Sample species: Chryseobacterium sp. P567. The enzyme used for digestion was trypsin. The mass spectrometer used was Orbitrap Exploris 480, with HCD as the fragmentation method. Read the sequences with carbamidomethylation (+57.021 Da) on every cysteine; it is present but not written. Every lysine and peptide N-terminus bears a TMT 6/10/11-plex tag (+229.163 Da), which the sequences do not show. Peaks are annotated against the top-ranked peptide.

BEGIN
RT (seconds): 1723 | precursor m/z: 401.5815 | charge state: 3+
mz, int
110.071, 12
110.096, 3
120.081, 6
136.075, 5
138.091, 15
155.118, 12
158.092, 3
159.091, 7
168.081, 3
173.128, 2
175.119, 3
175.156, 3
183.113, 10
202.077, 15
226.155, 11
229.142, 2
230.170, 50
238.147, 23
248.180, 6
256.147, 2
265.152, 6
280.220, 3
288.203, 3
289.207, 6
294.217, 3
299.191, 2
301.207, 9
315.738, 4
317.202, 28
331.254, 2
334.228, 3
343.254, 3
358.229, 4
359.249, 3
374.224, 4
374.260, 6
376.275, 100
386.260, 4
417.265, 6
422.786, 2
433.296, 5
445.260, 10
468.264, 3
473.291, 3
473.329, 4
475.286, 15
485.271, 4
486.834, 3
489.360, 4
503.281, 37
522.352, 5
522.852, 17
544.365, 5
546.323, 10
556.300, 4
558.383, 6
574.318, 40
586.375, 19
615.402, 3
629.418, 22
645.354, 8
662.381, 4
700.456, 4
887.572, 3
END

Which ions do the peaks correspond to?
376.275  y1 +K
489.360  y2 +I
558.383  y3 +S[-18.0106]
629.418  y4 +A
700.456  y5 +A
317.202  b1 +S
503.281  b2 +W
574.318  b3 +A
645.354  b4 +A
359.249  y1-NH3
485.271  b2-H2O
289.207  a1
475.286  a2
546.323  a3
155.118  internal S[-18.0106]I-CO
183.113  internal S[-18.0106]I
159.091  W immonium
230.170  intact tag

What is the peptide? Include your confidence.
SWAAS[-18.0106]IK - 90%

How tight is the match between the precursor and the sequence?
m/z calculated: 401.5814. Resulting error: +0.2 ppm.